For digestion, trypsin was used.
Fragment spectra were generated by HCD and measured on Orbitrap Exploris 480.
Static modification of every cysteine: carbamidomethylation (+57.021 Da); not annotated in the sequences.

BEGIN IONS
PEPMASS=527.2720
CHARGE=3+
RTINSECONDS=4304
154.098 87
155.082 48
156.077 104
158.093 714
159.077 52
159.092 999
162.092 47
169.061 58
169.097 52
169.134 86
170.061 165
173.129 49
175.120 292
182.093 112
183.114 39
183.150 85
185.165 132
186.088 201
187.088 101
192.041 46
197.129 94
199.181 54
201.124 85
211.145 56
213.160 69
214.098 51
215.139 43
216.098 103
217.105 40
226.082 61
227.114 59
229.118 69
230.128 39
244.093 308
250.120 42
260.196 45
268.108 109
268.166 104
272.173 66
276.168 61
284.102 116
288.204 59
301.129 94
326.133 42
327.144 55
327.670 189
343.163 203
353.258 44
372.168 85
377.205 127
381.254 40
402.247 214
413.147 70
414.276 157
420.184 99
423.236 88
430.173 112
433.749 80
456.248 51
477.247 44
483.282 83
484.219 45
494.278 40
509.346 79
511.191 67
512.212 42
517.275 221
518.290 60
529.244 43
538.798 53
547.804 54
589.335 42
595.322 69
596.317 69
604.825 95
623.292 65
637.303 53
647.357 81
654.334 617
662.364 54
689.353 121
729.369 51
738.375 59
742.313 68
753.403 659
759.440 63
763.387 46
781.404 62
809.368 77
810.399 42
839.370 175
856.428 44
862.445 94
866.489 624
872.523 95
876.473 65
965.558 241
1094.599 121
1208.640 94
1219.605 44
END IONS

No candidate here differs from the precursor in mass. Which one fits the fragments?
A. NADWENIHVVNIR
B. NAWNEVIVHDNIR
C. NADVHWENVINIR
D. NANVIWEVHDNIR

NAWNEVIVHDNIR, candidate B. Count the b and y ions that match: 4 for A, 18 for B, 4 for C and 9 for D.

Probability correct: 0.99
Peak identities:
175.120 y1 +R
288.204 y2 +I
402.247 y3 +N
517.275 y4 +D
654.334 y5 +H
327.670 y5(2+)
753.403 y6 +V
377.205 y6(2+)
866.489 y7 +I
433.749 y7(2+)
965.558 y8 +V
483.282 y8(2+)
1094.599 y9 +E
547.804 y9(2+)
1208.640 y10 +N
604.825 y10(2+)
186.088 b2 +NA
372.168 b3 +W
637.303 y5-NH3
538.798 y9-H2O(2+)
596.317 y10-NH3(2+)
689.353 y11-NH3(2+)
169.061 b2-NH3
158.093 a2
185.165 internal VI-CO
201.124 internal EV-CO
213.160 internal VI
216.098 internal NE-CO
226.082 internal NE-H2O
229.118 internal EV
244.093 internal NE
301.129 internal WN
343.163 internal NEV
430.173 internal WNE
456.248 internal NEVI
529.244 internal WNEV
159.092 W immonium